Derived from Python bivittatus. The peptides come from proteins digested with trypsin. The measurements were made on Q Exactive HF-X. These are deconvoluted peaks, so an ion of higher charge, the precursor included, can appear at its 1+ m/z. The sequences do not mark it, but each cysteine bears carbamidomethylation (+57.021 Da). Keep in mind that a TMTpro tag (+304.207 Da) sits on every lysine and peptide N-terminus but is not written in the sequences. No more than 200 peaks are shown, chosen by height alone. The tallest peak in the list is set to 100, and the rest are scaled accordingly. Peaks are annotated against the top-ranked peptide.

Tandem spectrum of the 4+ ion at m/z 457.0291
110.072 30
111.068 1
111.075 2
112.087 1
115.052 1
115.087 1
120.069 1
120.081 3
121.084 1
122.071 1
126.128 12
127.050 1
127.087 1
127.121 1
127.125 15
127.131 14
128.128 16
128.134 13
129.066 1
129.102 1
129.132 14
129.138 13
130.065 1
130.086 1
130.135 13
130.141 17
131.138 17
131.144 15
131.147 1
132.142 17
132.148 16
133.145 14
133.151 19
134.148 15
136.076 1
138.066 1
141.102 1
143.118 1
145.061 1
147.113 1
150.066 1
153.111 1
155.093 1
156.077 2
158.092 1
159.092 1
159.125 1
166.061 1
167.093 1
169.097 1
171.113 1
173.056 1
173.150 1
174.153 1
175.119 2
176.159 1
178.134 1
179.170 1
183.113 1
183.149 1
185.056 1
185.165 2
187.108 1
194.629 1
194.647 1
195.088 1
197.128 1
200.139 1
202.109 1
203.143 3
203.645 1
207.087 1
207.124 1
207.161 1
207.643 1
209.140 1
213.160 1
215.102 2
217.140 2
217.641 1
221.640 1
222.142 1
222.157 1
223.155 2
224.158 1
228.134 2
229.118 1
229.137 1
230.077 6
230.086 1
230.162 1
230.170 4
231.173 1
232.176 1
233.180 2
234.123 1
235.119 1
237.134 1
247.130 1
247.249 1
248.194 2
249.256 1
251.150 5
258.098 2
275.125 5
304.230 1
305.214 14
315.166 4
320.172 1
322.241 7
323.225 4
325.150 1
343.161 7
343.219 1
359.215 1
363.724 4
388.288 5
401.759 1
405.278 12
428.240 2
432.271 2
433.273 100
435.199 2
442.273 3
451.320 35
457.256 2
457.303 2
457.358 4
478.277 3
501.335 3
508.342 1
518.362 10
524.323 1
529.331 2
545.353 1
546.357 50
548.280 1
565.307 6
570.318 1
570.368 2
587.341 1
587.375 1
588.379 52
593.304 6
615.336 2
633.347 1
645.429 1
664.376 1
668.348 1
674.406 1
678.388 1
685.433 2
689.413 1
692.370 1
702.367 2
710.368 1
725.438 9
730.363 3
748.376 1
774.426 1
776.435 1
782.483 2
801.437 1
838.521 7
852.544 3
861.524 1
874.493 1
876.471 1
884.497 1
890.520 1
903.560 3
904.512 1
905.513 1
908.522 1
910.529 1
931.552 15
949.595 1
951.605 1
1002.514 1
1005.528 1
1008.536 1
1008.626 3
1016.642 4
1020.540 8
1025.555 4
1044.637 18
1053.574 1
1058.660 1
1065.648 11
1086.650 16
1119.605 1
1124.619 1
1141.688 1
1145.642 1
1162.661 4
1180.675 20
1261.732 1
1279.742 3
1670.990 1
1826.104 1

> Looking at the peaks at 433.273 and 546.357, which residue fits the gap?
Observed difference: 113.084. Matching residue: leucine or isoleucine (L/I). Residue mass: 113.084.

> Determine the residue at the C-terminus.
K, lysine.

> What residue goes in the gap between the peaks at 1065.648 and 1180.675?
With a residue mass of 115.027, aspartate (D) matches the gap of 115.027.

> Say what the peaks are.
* 451.320 = y1
* 588.379 = y2
* 725.438 = y3
* 838.521 = y4
* 951.605 = y5
* 1008.626 = y6
* 1065.648 = y7
* 1180.675 = y8
* 1279.742 = y9
* 433.273 = b1
* 546.357 = b2
* 645.429 = b3
* 874.493 = b6
* 570.368 = y2-H2O
* 1162.661 = y8-H2O
* 1261.732 = y9-H2O
* 529.331 = b2-NH3
* 405.278 = a1
* 518.362 = a2
* 143.118 = internal GI-CO
* 145.061 = internal DG-CO
* 171.113 = internal GI
* 173.056 = internal DG
* 185.165 = internal IV-CO
* 187.108 = internal VD-CO
* 213.160 = internal IV
* 215.102 = internal VD
* 223.155 = internal LH-CO
* 228.134 = internal GGI
* 230.077 = internal DGG
* 247.130 = internal HH-CO
* 251.150 = internal LH
* 275.125 = internal HH
* 343.161 = internal DGGI
* 110.072 = immonium H
* 305.214 = tag ion
* 126.128 = tag reporter
* 127.121 = tag reporter
* 127.125 = tag reporter
* 127.131 = tag reporter
* 128.128 = tag reporter
* 128.134 = tag reporter
* 129.132 = tag reporter
* 129.138 = tag reporter
* 130.135 = tag reporter
* 130.141 = tag reporter
* 131.138 = tag reporter
* 131.144 = tag reporter
* 131.147 = tag reporter
* 132.142 = tag reporter
* 132.148 = tag reporter
* 133.145 = tag reporter
* 133.151 = tag reporter
* 134.148 = tag reporter
* 111.075 = immonium H M+1
* 224.158 = internal LH-CO M+1
* 229.137 = internal GGI M+1

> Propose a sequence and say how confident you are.
* QIVDGGILHHK [confident]

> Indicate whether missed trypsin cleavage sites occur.
None were missed.

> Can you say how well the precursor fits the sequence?
Since the calculated m/z is 457.0290, the error works out to +0.3 ppm.

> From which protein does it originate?
Microtubule-actin cross-linking factor 1 isoform X1 (MACF1, A0A9F2QZF6), residues 2364 to 2374.